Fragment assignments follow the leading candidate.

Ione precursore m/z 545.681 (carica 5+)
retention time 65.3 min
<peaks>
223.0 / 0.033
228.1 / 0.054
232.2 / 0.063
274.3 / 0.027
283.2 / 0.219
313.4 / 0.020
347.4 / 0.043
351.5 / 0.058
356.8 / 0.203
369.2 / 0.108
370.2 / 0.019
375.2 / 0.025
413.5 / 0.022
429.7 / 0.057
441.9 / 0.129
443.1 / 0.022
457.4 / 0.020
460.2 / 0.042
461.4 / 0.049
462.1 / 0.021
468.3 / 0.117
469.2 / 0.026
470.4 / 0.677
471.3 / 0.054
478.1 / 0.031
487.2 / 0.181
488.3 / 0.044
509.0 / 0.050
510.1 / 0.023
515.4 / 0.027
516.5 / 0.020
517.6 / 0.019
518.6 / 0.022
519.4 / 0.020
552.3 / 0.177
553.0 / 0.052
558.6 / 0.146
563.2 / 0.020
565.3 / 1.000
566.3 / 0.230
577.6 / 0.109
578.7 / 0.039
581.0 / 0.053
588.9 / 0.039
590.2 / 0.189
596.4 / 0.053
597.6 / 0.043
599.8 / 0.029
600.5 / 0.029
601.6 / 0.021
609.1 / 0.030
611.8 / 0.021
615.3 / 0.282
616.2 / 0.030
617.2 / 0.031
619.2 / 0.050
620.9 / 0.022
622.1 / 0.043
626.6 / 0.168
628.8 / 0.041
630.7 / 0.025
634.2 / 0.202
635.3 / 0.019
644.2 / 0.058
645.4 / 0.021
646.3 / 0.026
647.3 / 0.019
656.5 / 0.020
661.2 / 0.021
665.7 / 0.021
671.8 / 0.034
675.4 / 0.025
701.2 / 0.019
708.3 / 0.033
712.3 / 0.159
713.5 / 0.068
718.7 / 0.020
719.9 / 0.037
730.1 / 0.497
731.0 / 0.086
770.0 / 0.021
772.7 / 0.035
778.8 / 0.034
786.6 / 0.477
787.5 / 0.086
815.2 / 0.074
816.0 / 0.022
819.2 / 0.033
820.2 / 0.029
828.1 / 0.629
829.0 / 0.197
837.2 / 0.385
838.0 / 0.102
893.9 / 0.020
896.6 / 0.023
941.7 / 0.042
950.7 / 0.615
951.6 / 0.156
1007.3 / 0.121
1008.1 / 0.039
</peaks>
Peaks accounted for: none made
Best match: no confident match

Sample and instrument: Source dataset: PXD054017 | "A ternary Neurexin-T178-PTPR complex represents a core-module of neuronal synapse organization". Organisms in this study: Mus musculus and Rattus norvegicus. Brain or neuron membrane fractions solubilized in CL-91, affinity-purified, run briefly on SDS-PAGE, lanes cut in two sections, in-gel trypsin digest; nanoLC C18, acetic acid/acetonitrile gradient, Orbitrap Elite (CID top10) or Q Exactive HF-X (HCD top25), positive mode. Sample details: material: brain membrane fraction; treatment: affinity purification with anti-GRM4; method: Orbitrap Elite, CID top10. enzyme=trypsin. Acquired with CID fragmentation. Fragment tolerance: 0.5 m/z.